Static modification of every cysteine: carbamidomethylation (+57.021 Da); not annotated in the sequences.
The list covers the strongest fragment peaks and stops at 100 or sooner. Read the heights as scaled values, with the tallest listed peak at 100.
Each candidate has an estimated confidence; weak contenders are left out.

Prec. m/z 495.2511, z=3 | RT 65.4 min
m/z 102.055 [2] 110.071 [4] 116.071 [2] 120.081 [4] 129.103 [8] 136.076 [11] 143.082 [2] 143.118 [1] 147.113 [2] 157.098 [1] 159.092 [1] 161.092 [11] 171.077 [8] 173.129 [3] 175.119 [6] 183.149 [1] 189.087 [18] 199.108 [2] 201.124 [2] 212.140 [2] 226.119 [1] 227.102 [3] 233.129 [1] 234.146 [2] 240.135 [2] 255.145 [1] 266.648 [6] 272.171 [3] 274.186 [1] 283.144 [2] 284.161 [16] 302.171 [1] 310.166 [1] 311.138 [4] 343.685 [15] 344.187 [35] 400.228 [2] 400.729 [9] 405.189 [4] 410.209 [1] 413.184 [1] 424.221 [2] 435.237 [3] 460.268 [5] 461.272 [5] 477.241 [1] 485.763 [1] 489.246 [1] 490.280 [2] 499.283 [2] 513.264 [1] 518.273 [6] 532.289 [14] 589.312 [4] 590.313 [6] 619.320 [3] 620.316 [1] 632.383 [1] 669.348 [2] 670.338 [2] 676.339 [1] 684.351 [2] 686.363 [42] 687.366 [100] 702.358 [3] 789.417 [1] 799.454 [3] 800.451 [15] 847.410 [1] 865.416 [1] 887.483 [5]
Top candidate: N(-17.03)GLHLPSYSPYPR [0.70]
Neutral mass: 1482.731 Da
Labelled peaks: 110.071 = imm H | 136.076 = imm Y | 175.119 = y1 | 240.135 = a3 | 255.145 = y2-NH3 | 266.648 = y4++ | 272.171 = y2 | 310.166 = y5++ | 405.189 = b4 | 435.237 = y3 | 489.246 = prec-H2O+++ | 490.280 = a5 | 518.273 = b5 | 532.289 = y4 | 619.320 = y5 | 684.351 = b7-H2O | 702.358 = b7 | 847.410 = b8-H2O | 865.416 = b8

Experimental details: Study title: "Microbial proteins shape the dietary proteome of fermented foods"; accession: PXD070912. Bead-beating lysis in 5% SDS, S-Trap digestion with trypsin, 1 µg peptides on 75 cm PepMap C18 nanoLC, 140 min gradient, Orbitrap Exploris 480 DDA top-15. Experimental condition: material: tempeh; extract: SDS lysate, S-Trap tryptic peptides. Peptides were generated by digestion with trypsin. Acquisition details: instrument Orbitrap Exploris 480, fragmentation HCD.